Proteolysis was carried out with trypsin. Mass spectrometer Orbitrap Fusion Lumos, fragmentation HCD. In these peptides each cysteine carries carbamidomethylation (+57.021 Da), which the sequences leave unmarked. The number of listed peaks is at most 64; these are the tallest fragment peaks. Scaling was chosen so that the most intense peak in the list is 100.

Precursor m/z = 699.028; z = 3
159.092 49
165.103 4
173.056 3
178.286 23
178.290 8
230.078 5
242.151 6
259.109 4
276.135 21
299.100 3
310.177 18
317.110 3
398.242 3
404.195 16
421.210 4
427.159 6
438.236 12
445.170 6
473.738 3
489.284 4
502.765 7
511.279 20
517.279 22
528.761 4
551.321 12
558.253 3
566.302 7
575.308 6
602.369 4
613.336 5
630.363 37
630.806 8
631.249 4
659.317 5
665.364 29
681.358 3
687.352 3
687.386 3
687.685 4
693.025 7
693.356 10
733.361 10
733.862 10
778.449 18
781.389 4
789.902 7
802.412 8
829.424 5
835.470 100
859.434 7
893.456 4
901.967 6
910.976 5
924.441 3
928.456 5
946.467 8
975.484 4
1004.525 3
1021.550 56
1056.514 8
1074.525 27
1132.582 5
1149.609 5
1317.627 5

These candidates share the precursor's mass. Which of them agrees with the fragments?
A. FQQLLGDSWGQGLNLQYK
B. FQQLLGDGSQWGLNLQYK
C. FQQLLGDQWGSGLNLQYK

Best fit: B

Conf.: 0.99
Annotation:
159.092,imm W
173.056,internal-GD
230.078,internal-GDG
242.151,internal-QL
259.109,b2-NH3
276.135,b2
310.177,y2
317.110,internal-GDGS
398.242,internal-GLNL
404.195,b3
421.210,y3-NH3
438.236,y3
489.284,a4
502.765,y8-NH3²⁺
511.279,y8²⁺
517.279,b4
551.321,y4
575.308,y9²⁺
602.369,a5
613.336,b5-NH3
630.363,b5
665.364,y5
687.386,b6
693.025,p-H2O³⁺
693.356,p-NH3³⁺
733.361,y13²⁺
733.862,y13²⁺ 13C
778.449,y6
781.389,y14-NH3²⁺
789.902,y14²⁺
802.412,b7
835.470,y7
859.434,b8
901.967,y16-NH3²⁺
928.456,b9-H2O
946.467,b9
1004.525,y8-NH3
1021.550,y8
1056.514,b10-H2O
1074.525,b10
1132.582,y9-NH3
1149.609,y9
1317.627,b12